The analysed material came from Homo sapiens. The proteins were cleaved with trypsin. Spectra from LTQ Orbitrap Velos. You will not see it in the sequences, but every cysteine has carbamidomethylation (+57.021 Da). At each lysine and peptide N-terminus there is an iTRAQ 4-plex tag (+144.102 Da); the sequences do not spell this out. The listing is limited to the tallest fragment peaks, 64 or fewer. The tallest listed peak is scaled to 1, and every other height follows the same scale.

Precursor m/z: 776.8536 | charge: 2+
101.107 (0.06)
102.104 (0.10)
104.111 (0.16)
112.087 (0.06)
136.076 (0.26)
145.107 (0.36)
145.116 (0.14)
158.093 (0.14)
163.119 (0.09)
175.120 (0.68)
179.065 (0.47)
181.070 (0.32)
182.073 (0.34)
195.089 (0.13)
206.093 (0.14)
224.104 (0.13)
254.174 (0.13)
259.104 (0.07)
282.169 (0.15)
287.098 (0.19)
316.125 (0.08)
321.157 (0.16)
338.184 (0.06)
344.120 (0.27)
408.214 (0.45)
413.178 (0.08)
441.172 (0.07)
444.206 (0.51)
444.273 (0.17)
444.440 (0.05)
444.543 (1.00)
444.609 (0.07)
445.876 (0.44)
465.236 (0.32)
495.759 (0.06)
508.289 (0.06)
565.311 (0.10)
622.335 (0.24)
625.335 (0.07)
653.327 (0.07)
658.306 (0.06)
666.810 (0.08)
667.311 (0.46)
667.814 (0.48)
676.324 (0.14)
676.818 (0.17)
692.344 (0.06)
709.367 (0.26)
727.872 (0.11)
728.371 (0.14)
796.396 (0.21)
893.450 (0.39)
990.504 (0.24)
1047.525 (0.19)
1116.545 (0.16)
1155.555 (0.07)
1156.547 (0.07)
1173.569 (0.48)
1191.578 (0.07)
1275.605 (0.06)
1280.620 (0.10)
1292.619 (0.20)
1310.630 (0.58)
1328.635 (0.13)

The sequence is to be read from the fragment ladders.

For precursor m/z 776.8536 and charge 2+: neutral mass 1551.693 Da.

y ladder (C-terminus first), start = water + proton (19.018):
y1 175.120: +156.102 = R
y2 338.184: +163.064 = Y
y4 508.289: +170.105 = possibly A + V, or G + L/I (order not shown)
y5 565.311: +57.022 = G
y6 622.335: +57.024 = G
y7 709.367: +87.032 = S
y8 796.396: +87.029 = S
y9 893.450: +97.054 = P
y10 990.504: +97.054 = P
y11 1047.525: +57.021 = G
Spacing between the final y ion and MH+: 505.17 = unidentified residues

Combined: <gap 505.17>GPPSSGG<gap 170.105>YR. These steps give only the mass of each gap.

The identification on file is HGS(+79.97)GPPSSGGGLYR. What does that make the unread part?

Gap 505.17 -> (+144.10)-HGS(+79.97) (505.181)
Gap 170.105 -> GL (170.106)
Whole peptide: calculated 1551.695 Da, measured 1551.693.

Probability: 99%
Peak assignments: 175.120 -> y1; 1173.569 -> y13-H3PO4; 408.214 -> b3-H3PO4; 893.450 -> y9; 145.107 -> whole tag; 465.236 -> b4-H3PO4; 136.076 -> immonium Y; 709.367 -> y7; 990.504 -> y10; 622.335 -> y6; 796.396 -> y8; 1047.525 -> y11; 1116.545 -> y12-H3PO4; 321.157 -> y2-NH3; 282.169 -> b1; 728.371 -> precursor-H3PO4^2 isotope; 158.093 -> y1-NH3; 254.174 -> a1; 727.872 -> precursor-H3PO4^2; 1280.620 -> b13-H3PO4; 565.311 -> y5; 259.104 -> internal SGGG; 338.184 -> y2; 112.087 -> immonium R-NH3; 508.289 -> y4; 495.759 -> y10^2; 692.344 -> y7-NH3